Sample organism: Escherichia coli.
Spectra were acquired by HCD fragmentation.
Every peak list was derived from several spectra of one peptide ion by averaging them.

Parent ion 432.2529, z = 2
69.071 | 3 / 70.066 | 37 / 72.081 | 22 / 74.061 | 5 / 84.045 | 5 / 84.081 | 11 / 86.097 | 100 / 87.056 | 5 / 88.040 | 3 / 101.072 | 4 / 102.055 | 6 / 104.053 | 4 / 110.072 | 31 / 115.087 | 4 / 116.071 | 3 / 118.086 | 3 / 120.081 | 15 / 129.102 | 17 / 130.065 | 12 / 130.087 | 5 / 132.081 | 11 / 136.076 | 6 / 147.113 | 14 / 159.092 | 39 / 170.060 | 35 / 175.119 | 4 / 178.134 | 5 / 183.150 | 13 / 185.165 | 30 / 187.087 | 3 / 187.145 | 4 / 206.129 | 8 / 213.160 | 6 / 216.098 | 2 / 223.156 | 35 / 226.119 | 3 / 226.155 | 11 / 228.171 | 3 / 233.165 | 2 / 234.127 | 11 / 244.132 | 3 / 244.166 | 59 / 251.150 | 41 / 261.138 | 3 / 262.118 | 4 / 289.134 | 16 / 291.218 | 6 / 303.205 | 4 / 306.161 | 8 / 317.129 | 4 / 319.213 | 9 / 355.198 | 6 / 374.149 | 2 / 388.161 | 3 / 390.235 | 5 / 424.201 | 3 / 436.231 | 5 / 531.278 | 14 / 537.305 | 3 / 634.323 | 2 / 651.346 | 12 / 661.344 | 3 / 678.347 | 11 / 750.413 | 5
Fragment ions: 86.097 is L/I immonium, 185.165 is a(2), 72.081 is V immonium, 129.102 is y(1)-H2O, 120.081 is F immonium, 147.113 is y(1), 651.346 is y(6), 84.081 is K-NH3 immonium, 213.160 is b(2), 130.087 is y(1)-NH3, 750.413 is y(7), 390.235 is y(4), 87.056 is N immonium, 303.205 is y(3), 244.132 is int SGV, 226.119 is int SGV-H2O, 537.305 is y(5), 228.171 is y(2)-H2O, 634.323 is y(6)-NH3
Proposed peptide: IVNFSGVK
Conf.: confident, 99%
Formula: C40H66N10O11
Calculated mass: 862.4913 Da
Explained intensity: 34%
Residues whose order the peaks leave open: G6-V7